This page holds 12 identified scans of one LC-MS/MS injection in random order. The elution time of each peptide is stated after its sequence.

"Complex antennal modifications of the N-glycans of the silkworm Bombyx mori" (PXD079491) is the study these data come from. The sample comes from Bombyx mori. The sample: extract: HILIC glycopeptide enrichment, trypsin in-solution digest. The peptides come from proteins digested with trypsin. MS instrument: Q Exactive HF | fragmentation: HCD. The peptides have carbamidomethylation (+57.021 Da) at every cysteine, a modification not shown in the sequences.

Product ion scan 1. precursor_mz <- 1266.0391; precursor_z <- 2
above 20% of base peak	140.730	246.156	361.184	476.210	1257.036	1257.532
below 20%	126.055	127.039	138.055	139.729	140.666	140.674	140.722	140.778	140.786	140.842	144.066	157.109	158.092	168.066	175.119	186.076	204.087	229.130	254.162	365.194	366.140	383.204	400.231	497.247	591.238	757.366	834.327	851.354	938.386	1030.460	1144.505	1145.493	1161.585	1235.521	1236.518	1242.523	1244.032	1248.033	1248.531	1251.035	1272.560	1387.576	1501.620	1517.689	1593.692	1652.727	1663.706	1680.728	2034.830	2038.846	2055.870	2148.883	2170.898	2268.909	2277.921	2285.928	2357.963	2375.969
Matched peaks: y_1 +R at 175.119 | y_2 +A at 246.156 | y_3 +D at 361.184 | y_4 +D at 476.210 | y_5 +D at 591.238 | y_7 +PY at 851.354 | y_8 +S at 938.386 | y_12 at 1387.576 | y_13 +N at 1501.620 | y_18 at 2034.830 | y_19 +N at 2148.883 | y_20 +E at 2277.921 | b_2 +RP at 254.162 | b_3 +E at 383.204 | b_4 +N at 497.247 | b_6 +PY at 757.366 | b_9 +GSE at 1030.460 | b_10 +N at 1144.505 | b_11 +Q at 1272.560 | b_14 +GTY at 1593.692 | b_15 +S at 1680.728 | b_18 +PYD at 2055.870 | b_19 +D at 2170.898 | b_20 +D at 2285.928 | y_1-H2O at 157.109 | y_1-NH3 at 158.092 | y_2-NH3 at 229.130 | y_7-NH3 at 834.327 | y_21-NH3 at 2357.963 | b_3-H2O at 365.194 | b_15-NH3 at 1663.706 | b_18-NH3 at 2038.846 | b_20-NH3 at 2268.909 | a_15 at 1652.727 | p-H2O++ at 1257.036 | p-NH3++ at 1257.532
Sequences that fit:
  RPENPYGSENQGTYSPYDDDAR	0.99
Recorded at 63.5 min

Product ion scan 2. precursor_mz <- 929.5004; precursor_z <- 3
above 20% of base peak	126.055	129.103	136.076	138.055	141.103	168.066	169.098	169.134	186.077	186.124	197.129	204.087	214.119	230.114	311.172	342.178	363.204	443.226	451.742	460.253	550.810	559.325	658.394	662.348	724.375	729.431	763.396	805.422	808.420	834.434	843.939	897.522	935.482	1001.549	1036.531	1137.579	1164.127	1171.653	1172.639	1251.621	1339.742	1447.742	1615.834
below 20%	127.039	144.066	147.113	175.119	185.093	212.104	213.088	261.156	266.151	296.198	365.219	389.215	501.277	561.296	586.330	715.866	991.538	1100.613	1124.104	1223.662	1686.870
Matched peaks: y_1 +K at 147.113 | y_2 +N at 261.156 | y_3 +Q at 389.215 | y_4 +A at 460.253 | y_5 +T at 561.296 | y_6 +T at 662.348 | y_7 +T at 763.396 | y_8 +A at 834.434 | y_9 +T at 935.482 | y_10 +T at 1036.531 | y_11 +T at 1137.579 | y_12 +N at 1251.621 | y_14 +PV at 1447.742 | y_14++ at 724.375 | y_16 +PA at 1615.834 | y_16++ at 808.420 | y_17 +A at 1686.870 | y_17++ at 843.939 | y_20++ +PVV at 991.538 | y_23++ +PPA at 1124.104 | y_24++ +P at 1172.639 | b_2 +NV at 214.119 | b_3 +Q at 342.178 | b_4 +T at 443.226 | b_8 at 805.422 | b_10 +PV at 1001.549 | b_11 +V at 1100.613 | b_12 +A at 1171.653 | b_14 +PA at 1339.742 | y_1-H2O at 129.103 | y_14-NH3++ at 715.866 | y_24-NH3++ at 1164.127 | a_2 at 186.124 | internal-PA-CO at 141.103 | internal-PA at 169.098 | internal-PV-CO at 169.134 | internal-PV at 197.129 | internal-QT-H2O at 212.104 | internal-QT at 230.114 | internal-PPA at 266.151 | internal-PVV at 296.198 | internal-PVN at 311.172 | internal-PPPA at 363.204 | internal-PAPV at 365.219 | internal-PPPAPV at 559.325
Sequences that fit:
  NVQTPPPAPVVAPAPVNTTTATTTAQNK	0.99
Recorded at 87.1 min

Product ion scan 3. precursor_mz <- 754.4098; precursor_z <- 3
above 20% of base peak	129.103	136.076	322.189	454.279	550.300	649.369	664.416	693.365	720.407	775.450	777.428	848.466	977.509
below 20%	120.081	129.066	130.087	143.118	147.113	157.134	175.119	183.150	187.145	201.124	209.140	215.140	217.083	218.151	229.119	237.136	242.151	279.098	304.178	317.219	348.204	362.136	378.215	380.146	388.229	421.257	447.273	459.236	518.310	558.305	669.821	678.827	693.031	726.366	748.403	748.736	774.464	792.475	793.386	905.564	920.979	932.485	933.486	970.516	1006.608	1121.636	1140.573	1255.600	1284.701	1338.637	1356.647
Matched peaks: y_1 +K at 147.113 | y_2 +A at 218.151 | y_3 +V at 317.219 | y_4 +H at 454.279 | y_6 +PI at 664.416 | y_7 +Q at 792.475 | y_8 +L at 905.564 | y_9 +T at 1006.608 | y_10 +D at 1121.636 | y_11 +Y at 1284.701 | y_17++ at 920.979 | y_18++ +V at 970.516 | y_19+++ +H at 693.031 | b_3 +AIH at 322.189 | b_4 +V at 421.257 | b_5 +E at 550.300 | b_6 +V at 649.369 | b_7 +A at 720.407 | b_8 +G at 777.428 | b_9 +A at 848.466 | b_10 +E at 977.509 | b_11 +Y at 1140.573 | b_12 +D at 1255.600 | b_13 +T at 1356.647 | b_13++ at 678.827 | y_1-H2O at 129.103 | y_1-NH3 at 130.087 | y_2-NH3 at 201.124 | y_7-NH3 at 775.450 | y_7-NH3++ at 388.229 | b_3-H2O at 304.178 | b_13-H2O at 1338.637 | b_13-H2O++ at 669.821 | b_14-H2O++ at 726.366 | a_2 at 157.134 | p-H2O+++ at 748.403 | p-NH3+++ at 748.736 | internal-AG at 129.066 | internal-TL-CO at 187.145 | internal-HV-CO at 209.140 | internal-TL at 215.140 | internal-DT at 217.083 | internal-VE at 229.119 | internal-HV at 237.136 | internal-LQ at 242.151 | internal-YD at 279.098 | internal-PIH at 348.204 | internal-YDT-H2O at 362.136 | internal-YDT at 380.146 | internal-PIHV at 447.273 | internal-PIHVA at 518.310 | Imm-Y at 136.076 | y_19+++ M+1 at 693.365
Sequences that fit:
  AIHVEVAGAEYDTLQPIHVAK	0.99
Recorded at 118.4 min

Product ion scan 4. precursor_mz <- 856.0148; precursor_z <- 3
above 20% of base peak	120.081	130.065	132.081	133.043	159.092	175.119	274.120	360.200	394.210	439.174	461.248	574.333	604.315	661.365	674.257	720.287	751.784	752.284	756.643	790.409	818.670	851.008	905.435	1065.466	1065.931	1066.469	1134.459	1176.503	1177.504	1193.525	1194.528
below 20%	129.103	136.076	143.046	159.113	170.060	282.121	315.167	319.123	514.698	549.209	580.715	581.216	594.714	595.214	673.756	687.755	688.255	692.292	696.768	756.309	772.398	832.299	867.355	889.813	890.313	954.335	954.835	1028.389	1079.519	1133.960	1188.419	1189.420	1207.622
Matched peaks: y_1 +R at 175.119 | y_3 +GQ at 360.200 | y_4 +T at 461.248 | y_5 +L at 574.333 | y_6 +S at 661.365 | y_7 +E at 790.409 | y_8 +D at 905.435 | y_9 +C at 1065.466 | y_10 +Q at 1193.525 | b_3 +DWH at 439.174 | b_6 +SGH at 720.287 | b_7 +F at 867.355 | y_7-H2O at 772.398 | y_10-NH3 at 1176.503 | a_2 at 274.120 | a_6 at 692.292 | internal-HSG at 282.121 | Imm-F at 120.081 | Imm-C(cam) at 133.043 | Imm-W at 159.092 | y_9 M+1 at 1066.469 | y_10-NH3 M+1 at 1177.504
Sequences that fit:
  DWHSGHFCCWQCDESLTGQR	0.99
Recorded at 111.2 min

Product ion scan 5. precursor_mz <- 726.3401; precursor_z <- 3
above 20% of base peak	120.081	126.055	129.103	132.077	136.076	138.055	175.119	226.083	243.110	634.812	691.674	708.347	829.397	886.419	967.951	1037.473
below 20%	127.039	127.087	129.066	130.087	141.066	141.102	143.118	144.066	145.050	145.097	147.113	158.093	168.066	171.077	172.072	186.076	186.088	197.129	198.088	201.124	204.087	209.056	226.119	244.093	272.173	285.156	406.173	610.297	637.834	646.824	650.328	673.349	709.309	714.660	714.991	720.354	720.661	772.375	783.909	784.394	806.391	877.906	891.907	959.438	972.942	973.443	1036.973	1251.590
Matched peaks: y_1 +R at 175.119 | y_5 at 650.328 | y_10++ at 634.812 | y_11++ +F at 708.347 | y_12++ +Q at 772.375 | y_13++ +N at 829.397 | y_14++ +N at 886.419 | y_15++ +Y at 967.951 | b_2 +NQ at 243.110 | b_3 +Y at 406.173 | y_1-NH3 at 158.093 | y_10-NH3 at 1251.590 | y_14-NH3++ at 877.906 | y_15-NH3++ at 959.438 | b_2-NH3 at 226.083 | p-NH3+++ at 720.661 | internal-GQ at 186.088 | Imm-F at 120.081 | Imm-Y at 136.076
Sequences that fit:
  NQYNNQFGQYNRPYNTR	0.99
Recorded at 75.4 min

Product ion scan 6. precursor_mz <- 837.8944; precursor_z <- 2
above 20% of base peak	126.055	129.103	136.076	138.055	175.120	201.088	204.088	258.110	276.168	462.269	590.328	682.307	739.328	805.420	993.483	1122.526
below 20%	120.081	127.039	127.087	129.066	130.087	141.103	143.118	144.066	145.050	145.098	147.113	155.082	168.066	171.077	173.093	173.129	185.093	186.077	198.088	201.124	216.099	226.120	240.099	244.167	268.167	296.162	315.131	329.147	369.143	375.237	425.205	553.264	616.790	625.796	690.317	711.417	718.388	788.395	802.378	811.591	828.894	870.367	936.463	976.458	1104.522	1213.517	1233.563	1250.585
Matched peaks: y_1 +R at 175.120 | y_2 +T at 276.168 | y_3 +V at 375.237 | y_4 +S at 462.269 | y_5 +Q at 590.328 | y_6 +Q at 718.388 | y_7 +S at 805.420 | y_8 +M at 936.463 | y_9 +G at 993.483 | y_10 +E at 1122.526 | y_11 +Q at 1250.585 | y_11++ at 625.796 | y_12++ +E at 690.317 | b_3 +[-17.0265]-QLA at 296.162 | b_4 +E at 425.205 | b_5 +Q at 553.264 | b_6 +E at 682.307 | b_7 +G at 739.328 | b_8 +M at 870.367 | b_11 +SQQ at 1213.517 | y_7-NH3 at 788.395 | y_9-NH3 at 976.458 | y_10-H2O at 1104.522 | y_11-NH3 at 1233.563 | y_11-H2O++ at 616.790 | a_3 at 268.167 | p-H2O++ at 828.894 | internal-AE-CO at 173.093 | internal-VT-CO at 173.129 | internal-SQ-H2O at 198.088 | internal-AE at 201.088 | internal-VT at 201.124 | internal-SQ at 216.099 | internal-EQ-H2O at 240.099 | internal-EQ at 258.110 | internal-QEG at 315.131 | internal-AEQ at 329.147
Sequences that fit:
  [-17.0265]-QLAEQEGMSQQSVTR	0.99
Recorded at 80.4 min

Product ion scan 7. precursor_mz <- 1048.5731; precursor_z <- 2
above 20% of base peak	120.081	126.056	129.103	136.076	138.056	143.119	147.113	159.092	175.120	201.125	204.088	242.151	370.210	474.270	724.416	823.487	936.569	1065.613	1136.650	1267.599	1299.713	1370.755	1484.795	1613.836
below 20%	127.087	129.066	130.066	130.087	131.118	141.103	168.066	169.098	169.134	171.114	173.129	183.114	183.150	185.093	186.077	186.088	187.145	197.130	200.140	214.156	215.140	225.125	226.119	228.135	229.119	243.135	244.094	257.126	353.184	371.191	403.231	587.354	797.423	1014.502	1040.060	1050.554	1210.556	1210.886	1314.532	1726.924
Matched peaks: y_1 +R at 175.120 | y_3 +VE at 403.231 | y_4 +A at 474.270 | y_5 +L at 587.354 | y_6 +H at 724.416 | y_7 +V at 823.487 | y_8 +L at 936.569 | y_9 +E at 1065.613 | y_10 +A at 1136.650 | y_11 +Y at 1299.713 | y_12 +A at 1370.755 | y_13 +N at 1484.795 | y_14 +E at 1613.836 | y_15 +L at 1726.924 | b_2 +IQ at 242.151 | b_3 +Q at 370.210 | b_7 at 797.423 | b_2-NH3 at 225.125 | b_3-NH3 at 353.184 | b_9-NH3 at 1014.502 | a_2 at 214.156 | p-NH3++ at 1040.060 | internal-AV-CO at 143.119 | internal-AV at 171.114 | internal-NA at 186.088 | internal-VE-CO at 201.125 | internal-LE-CO at 215.140 | internal-VE at 229.119 | internal-LE at 243.135 | internal-EN at 244.094 | internal-QQ at 257.126 | Imm-Y at 136.076
Sequences that fit:
  IQQLENAYAELVHLAVER	0.99
Recorded at 193.8 min

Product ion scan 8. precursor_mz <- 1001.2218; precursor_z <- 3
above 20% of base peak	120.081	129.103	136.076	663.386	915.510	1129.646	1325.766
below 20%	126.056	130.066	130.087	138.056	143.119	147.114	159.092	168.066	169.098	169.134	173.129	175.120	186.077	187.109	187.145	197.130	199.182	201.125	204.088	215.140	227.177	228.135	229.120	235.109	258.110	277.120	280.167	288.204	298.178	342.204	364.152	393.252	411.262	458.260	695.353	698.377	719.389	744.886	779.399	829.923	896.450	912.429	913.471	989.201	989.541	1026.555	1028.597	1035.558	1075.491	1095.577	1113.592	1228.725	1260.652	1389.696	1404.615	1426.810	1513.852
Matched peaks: y_1 +R at 175.120 | y_2 +L at 288.204 | y_6 at 719.389 | y_8 +PV at 915.510 | y_8++ at 458.260 | y_9 +L at 1028.597 | y_10 +T at 1129.646 | y_11 +V at 1228.725 | y_12 +P at 1325.766 | y_12++ at 663.386 | y_13 +T at 1426.810 | y_14 +S at 1513.852 | b_2 +LI at 227.177 | b_3 +D at 342.204 | b_6 +VQE at 698.377 | b_8 +NT at 913.471 | b_9 +L at 1026.555 | b_10 +S at 1113.592 | b_11 +F at 1260.652 | b_12 +E at 1389.696 | b_8-NH3 at 896.450 | b_10-H2O at 1095.577 | a_2 at 199.182 | internal-VS-H2O at 169.098 | internal-PV-CO at 169.134 | internal-LS-CO at 173.129 | internal-VS at 187.109 | internal-TL-CO at 187.145 | internal-PV at 197.130 | internal-LS at 201.125 | internal-TL at 215.140 | internal-VQ at 228.135 | internal-ID at 229.120 | internal-SF at 235.109 | internal-QE at 258.110 | internal-FE at 277.120 | internal-TPV-H2O at 280.167 | internal-TPV at 298.178 | internal-SFE at 364.152 | internal-PVTL at 411.262 | Imm-F at 120.081 | Imm-W at 159.092
Sequences that fit:
  LIDVQENTLSFEVSTPVTLPVGTWSLR	0.99
Recorded at 205.2 min

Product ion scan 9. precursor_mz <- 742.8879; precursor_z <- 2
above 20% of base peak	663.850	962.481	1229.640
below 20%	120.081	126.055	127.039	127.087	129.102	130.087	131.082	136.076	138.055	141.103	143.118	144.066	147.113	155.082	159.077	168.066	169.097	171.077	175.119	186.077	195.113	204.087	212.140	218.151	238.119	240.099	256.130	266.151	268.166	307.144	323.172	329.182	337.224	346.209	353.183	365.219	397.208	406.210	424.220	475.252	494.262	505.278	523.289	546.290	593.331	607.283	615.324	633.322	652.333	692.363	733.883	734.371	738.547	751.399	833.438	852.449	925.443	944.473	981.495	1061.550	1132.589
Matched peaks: y_1 +K at 147.113 | y_2 +A at 218.151 | y_3 +Q at 346.209 | y_4 +E at 475.252 | y_5 +A at 546.290 | y_6 +S at 633.322 | y_7 +T at 734.371 | y_8 +V at 833.438 | y_9 +E at 962.481 | y_10 +V at 1061.550 | y_11 +A at 1132.589 | y_12 +P at 1229.640 | y_12++ at 615.324 | y_13++ +P at 663.850 | y_14++ +G at 692.363 | b_2 +TG at 159.077 | b_3 +P at 256.130 | b_4 +P at 353.183 | b_5 +A at 424.220 | b_6 +V at 523.289 | b_7 +E at 652.333 | b_8 +V at 751.399 | b_9 +T at 852.449 | y_1-H2O at 129.102 | y_1-NH3 at 130.087 | y_3-NH3 at 329.182 | y_9-H2O at 944.473 | b_3-H2O at 238.119 | b_5-H2O at 406.210 | b_6-H2O at 505.278 | a_2 at 131.082 | p-H2O++ at 733.883 | internal-GP-CO at 127.087 | internal-PA-CO at 141.103 | internal-GP at 155.082 | internal-PA at 169.097 | internal-PP at 195.113 | internal-PPA at 266.151 | internal-PAV at 268.166 | internal-GPPA at 323.172 | internal-PPAV at 365.219 | internal-PAVE at 397.208 | internal-PPAVE at 494.262 | internal-PPAVEV at 593.331
Sequences that fit:
  TGPPAVEVTSAEQAK	0.99
Recorded at 66.7 min

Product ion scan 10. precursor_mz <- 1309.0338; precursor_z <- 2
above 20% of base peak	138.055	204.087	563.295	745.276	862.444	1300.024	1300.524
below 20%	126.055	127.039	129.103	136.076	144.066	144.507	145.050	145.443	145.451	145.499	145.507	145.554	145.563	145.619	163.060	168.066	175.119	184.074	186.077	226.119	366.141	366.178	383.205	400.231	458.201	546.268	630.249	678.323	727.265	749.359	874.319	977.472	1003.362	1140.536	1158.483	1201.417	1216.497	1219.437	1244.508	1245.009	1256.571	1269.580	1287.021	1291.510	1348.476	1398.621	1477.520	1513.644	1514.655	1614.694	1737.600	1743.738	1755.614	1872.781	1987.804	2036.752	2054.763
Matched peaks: y_1 +R at 175.119 | y_3 +PQ at 400.231 | y_4 +Y at 563.295 | y_5 +D at 678.323 | y_6 +A at 749.359 | y_7 +L at 862.444 | y_8 +D at 977.472 | y_9 +Y at 1140.536 | y_10 +E at 1269.580 | y_11 +E at 1398.621 | y_12 +D at 1513.644 | y_13 +T at 1614.694 | y_14 +E at 1743.738 | y_15 +E at 1872.781 | y_16 +D at 1987.804 | y_19++ +RGD at 1158.483 | y_21++ +GD at 1244.508 | b_4 at 458.201 | b_6 +GD at 630.249 | b_7 +D at 745.276 | b_8 +E at 874.319 | b_9 +E at 1003.362 | b_11 +TD at 1219.437 | b_12 +E at 1348.476 | b_13 +E at 1477.520 | b_15 +YD at 1755.614 | b_18 +LAD at 2054.763 | y_3-NH3 at 383.205 | y_4-NH3 at 546.268 | b_7-H2O at 727.265 | b_11-H2O at 1201.417 | b_15-H2O at 1737.600 | b_18-H2O at 2036.752 | p-H2O++ at 1300.024 | p-NH3++ at 1300.524 | internal-PQ at 226.119 | Imm-Y at 136.076 | y_21++ M+1 at 1245.009 | y_12 M+1 at 1514.655
Sequences that fit:
  EGDRGDDEETDEEYDLADYPQR	0.99
Recorded at 93.8 min

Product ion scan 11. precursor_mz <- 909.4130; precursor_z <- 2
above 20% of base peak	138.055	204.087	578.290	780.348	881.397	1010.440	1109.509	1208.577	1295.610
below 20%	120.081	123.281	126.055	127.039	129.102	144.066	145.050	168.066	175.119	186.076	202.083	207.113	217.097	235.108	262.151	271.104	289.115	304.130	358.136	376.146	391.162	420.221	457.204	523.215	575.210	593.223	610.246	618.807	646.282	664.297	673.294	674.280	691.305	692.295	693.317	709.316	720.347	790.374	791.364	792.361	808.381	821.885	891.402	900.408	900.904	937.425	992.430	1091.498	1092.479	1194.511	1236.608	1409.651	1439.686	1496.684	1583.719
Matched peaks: y_1 +R at 175.119 | y_2 +S at 262.151 | y_4 +SA at 420.221 | y_6 +GT at 578.290 | y_7 +D at 693.317 | y_8 +S at 780.348 | y_9 +T at 881.397 | y_10 +E at 1010.440 | y_11 +V at 1109.509 | y_12 +V at 1208.577 | y_13 +S at 1295.610 | y_14 +N at 1409.651 | y_15 +S at 1496.684 | y_16 +S at 1583.719 | y_16++ at 792.361 | b_2 +FS at 235.108 | b_5 +SSN at 523.215 | b_6 +S at 610.246 | b_7 +V at 709.316 | b_8 +V at 808.381 | b_9 +E at 937.425 | y_10-H2O at 992.430 | y_11-H2O at 1091.498 | y_11-NH3 at 1092.479 | b_2-H2O at 217.097 | b_3-H2O at 304.130 | b_4-H2O at 391.162 | b_6-NH3 at 593.223 | b_7-H2O at 691.305 | b_7-NH3 at 692.295 | b_8-H2O at 790.374 | b_8-NH3 at 791.364 | a_2 at 207.113 | p-H2O++ at 900.408 | p-NH3++ at 900.904 | internal-SN at 202.083 | internal-SSN-H2O at 271.104 | internal-SSN at 289.115 | internal-SSSN at 376.146 | Imm-F at 120.081
Sequences that fit:
  FSSSNSVVETSDGTSASR	0.99
Recorded at 55.7 min

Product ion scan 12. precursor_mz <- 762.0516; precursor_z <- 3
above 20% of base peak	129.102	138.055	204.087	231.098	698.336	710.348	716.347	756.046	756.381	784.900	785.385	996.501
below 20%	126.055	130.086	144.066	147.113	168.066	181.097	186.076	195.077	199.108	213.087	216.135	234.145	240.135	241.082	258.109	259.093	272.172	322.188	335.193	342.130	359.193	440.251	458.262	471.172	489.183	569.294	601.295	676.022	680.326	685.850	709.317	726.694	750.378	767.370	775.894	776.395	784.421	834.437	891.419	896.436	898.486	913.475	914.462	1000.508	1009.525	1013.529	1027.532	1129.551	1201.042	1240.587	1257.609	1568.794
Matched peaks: y_1 +K at 147.113 | y_2 +S at 234.145 | y_3 +T at 335.193 | y_5 +HE at 601.295 | y_7 +PS at 785.385 | y_8 +K at 913.475 | y_9 +S at 1000.508 | y_10 +E at 1129.551 | y_11 +Q at 1257.609 | y_12++ +I at 685.850 | y_14 +PT at 1568.794 | y_14++ at 784.900 | y_15++ +V at 834.437 | y_16++ +K at 898.486 | y_18++ +TE at 1013.529 | y_18+++ at 676.022 | b_2 +EE at 259.093 | b_4 +TE at 489.183 | b_6 +KV at 716.347 | b_9 +PTI at 1027.532 | b_13++ at 750.378 | y_1-H2O at 129.102 | y_1-NH3 at 130.086 | y_2-H2O at 216.135 | y_7-H2O at 767.370 | y_11-NH3 at 1240.587 | y_14-H2O++ at 775.894 | b_2-H2O at 241.082 | b_3-H2O at 342.130 | b_4-H2O at 471.172 | b_6-H2O at 698.336 | b_8-H2O at 896.436 | b_9-H2O at 1009.525 | b_10-H2O++ at 569.294 | a_2 at 231.098 | p-H2O+++ at 756.046 | p-NH3+++ at 756.381 | internal-PT-H2O at 181.097 | internal-PT at 199.108 | internal-QE at 258.109 | internal-TEK at 359.193 | internal-PTIQ at 440.251 | internal-TEKV at 458.262 | y_14-H2O++ M+1 at 776.395
Sequences that fit:
  EETEKVPTIQESKPSHETSK	0.99
Recorded at 45.4 min